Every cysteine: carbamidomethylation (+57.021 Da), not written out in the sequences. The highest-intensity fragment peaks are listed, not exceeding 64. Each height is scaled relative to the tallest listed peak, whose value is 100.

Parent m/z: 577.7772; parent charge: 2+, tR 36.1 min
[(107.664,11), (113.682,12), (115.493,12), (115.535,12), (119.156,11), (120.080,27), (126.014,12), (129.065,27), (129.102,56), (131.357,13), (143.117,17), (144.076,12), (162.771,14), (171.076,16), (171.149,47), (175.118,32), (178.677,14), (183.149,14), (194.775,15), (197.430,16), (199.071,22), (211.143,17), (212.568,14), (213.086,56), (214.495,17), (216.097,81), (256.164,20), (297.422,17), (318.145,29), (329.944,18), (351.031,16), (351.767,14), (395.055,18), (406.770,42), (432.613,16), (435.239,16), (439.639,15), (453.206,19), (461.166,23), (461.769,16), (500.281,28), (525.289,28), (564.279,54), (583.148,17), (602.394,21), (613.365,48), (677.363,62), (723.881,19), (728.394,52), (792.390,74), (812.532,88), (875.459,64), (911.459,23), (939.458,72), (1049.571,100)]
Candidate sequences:
* TNFDLEM[Oxidation]IR [secure, 99%]
Modified residues: oxidation on M7
Calculated monoisotopic mass: 1153.5438 Da
Mass error: -3.4 ppm
Intensity explained: 40%
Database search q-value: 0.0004
From protein: UvrABC system protein B (uvrB, A5FHX1)
Neutral mass: 1153.540 Da
Residues the ladder does not order: T1-N2, M7-I8
Identified fragments:
* 175.118 = y1
* 435.239 = y3
* 564.279 = y4
* 677.363 = y5
* 792.390 = y6
* 939.458 = y7
* 216.097 = b2
* 500.281 = y4-CH4SO
* 613.365 = y5-CH4SO
* 728.394 = y6-CH4SO
* 875.459 = y7-CH4SO
* 199.071 = b2-NH3
* 461.166 = b4-NH3
* 120.080 = imm F

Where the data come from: The material is from Flavobacterium johnsoniae UW101. Protease used: trypsin. Recorded on Orbitrap Fusion Lumos.